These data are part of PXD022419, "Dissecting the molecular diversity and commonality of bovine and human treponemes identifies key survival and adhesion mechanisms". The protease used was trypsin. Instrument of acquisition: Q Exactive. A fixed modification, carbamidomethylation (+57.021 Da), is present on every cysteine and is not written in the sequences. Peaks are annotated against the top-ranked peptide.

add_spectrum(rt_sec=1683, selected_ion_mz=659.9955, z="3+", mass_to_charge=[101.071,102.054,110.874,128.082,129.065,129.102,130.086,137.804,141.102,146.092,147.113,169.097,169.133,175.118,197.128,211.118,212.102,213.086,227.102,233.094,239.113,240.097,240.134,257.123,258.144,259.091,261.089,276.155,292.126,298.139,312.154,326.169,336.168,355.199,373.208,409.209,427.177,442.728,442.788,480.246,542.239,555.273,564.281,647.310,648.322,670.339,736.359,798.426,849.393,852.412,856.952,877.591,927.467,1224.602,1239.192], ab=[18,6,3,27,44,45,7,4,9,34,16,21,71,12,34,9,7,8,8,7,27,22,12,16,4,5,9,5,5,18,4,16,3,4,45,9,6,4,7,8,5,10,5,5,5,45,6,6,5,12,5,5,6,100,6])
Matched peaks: {"y1": 147.113, "y2": 276.155, "y3": 373.208, "y6": 670.339, "y7": 798.426, "y8": 927.467, "y10^2": 564.281, "y11": 1224.602, "y12^2": 648.322, "b2": 257.123, "y1-H2O": 129.102, "y1-NH3": 130.086, "y2-H2O": 258.144, "y3-H2O": 355.199, "y5-H2O": 555.273, "y16-H2O^2": 852.412, "b2-H2O": 239.113, "b2-NH3": 240.097, "b3-H2O": 336.168, "b7-H2O": 736.359, "a1": 101.071, "int AP-CO": 141.102, "int AP": 169.097, "int PV-CO": 169.133, "int PV": 197.128, "int EP": 227.102, "int APA": 240.134, "int EE": 259.091, "int PAE": 298.139, "int PVE": 326.169, "int PAEE": 427.177, "imm E": 102.054}
Ranked matches:
1) QQPVETAPAEEKPAEPEK (99%)
Elemental formula: C85H136N22O32 | Precursor mass error: -2.2 ppm | Share of listed intensity explained: 72% | Backbone bonds with an ion: 10 of 17 | Source protein: OmpA-like domain-containing protein (HMPREF9195_00102, A0AA87TFZ3) | Protein positions: 35-52 | Measured neutral mass: 1976.965 Da